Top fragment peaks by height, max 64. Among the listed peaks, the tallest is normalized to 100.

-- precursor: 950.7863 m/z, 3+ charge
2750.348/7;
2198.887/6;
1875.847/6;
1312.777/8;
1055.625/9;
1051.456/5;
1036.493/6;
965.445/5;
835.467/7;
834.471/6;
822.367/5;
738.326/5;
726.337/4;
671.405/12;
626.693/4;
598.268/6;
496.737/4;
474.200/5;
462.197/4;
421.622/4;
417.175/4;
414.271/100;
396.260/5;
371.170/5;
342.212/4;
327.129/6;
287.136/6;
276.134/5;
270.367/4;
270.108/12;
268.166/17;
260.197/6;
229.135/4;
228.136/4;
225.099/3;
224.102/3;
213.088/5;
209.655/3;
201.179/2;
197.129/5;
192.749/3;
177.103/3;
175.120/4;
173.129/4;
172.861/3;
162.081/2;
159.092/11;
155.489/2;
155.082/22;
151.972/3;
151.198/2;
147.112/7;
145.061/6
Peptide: GPN[+0.9840]GFAAGVAAQHSQDYSAWYGSIPGLK 90%
Formula: C129H184N34O40
Monoisotopic mass: 2849.3409 Da
Mass error: -1.3 ppm
Source protein: Pyruvate dehydrogenase E1 component subunit beta (MMYC01_206858, A0A175W190)
Precursor neutral mass: 2849.337 Da
Fragment assignments:
y(4) 414.271
b(2) 155.082
int IPG 268.166
y(7) 671.405
b(3) 270.108
imm W 159.092
y(1) 147.112
b(4) 327.129
y(8) 834.471
y(2) 260.197
int GS 145.061
int GFA 276.134
y(4)-H2O 396.260
b(5) 474.200
int PN[+0.9840] 213.088
int PN[+0.9840]GF 417.175
int AGV 228.136
int HS 225.099

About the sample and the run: The sample under study is from Madurella mycetomatis. Recorded for this sample: strain: MM55; material: mycelia; treatment: iron limitation; time: 7 days; medium: iron-deplete yeast nitrogen base with glucose and glutamine, pH 6.5; extract: SDS lysate, FASP tryptic digest. Proteolysis was carried out with trypsin. Fragmentation was carried out by HCD, with Q Exactive as the instrument.